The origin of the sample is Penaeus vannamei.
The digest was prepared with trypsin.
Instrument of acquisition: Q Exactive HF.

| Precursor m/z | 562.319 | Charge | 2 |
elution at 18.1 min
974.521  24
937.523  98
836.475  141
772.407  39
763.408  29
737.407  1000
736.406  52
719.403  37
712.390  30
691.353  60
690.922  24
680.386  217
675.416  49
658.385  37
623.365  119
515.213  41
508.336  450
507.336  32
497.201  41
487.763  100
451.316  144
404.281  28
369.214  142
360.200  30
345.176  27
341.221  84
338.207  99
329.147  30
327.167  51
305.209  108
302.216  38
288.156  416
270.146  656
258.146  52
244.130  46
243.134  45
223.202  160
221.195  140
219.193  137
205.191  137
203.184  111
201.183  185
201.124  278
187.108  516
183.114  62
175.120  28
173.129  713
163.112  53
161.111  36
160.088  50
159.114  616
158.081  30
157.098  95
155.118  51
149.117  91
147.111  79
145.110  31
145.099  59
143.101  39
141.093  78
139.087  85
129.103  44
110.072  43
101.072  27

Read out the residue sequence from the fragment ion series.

The precursor has m/z 562.319 and charge 2+, which gives a neutral mass of 1122.623 Da.

y ladder (C-terminus first), start = water + proton (19.018):
y1 451.316: +432.298 = K(+304.21)
y2 508.336: +57.020 = G
y3 623.365: +115.029 = D
y4 680.386: +57.021 = G
y5 737.407: +57.021 = G
y6 836.475: +99.068 = V
y7 937.523: +101.048 = T
What is left from the last y ion to MH+: 186.11 = maybe S + V; order not shown

b fragments, read from the N-terminus, starting with one proton (1.007):
b2 187.108: +186.101 = maybe S + V; order not shown
b3 288.156: +101.048 = T

These steps get as far as <gap 186.101>TVGGDGK(+304.21), leaving the gaps open.

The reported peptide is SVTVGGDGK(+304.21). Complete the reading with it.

SV weighs 186.100, for the gap of 186.101.
The whole peptide comes to 1122.619 Da, against 1122.623 measured.

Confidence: near certain
Assigned peaks: 451.316 is y1, 508.336 is y2, 623.365 is y3, 680.386 is y4, 737.407 is y5, 836.475 is y6, 937.523 is y7, 187.108 is b2, 288.156 is b3, 719.403 is y5-H2O, 360.200 is y5-H2O(2+), 270.146 is b3-H2O, 159.114 is a2, 129.103 is int(VG-CO), 157.098 is int(VG), 173.129 is int(VT-CO), 183.114 is int(VT-H2O), 201.124 is int(VT), 258.146 is int(TVG), 329.147 is int(VGGD)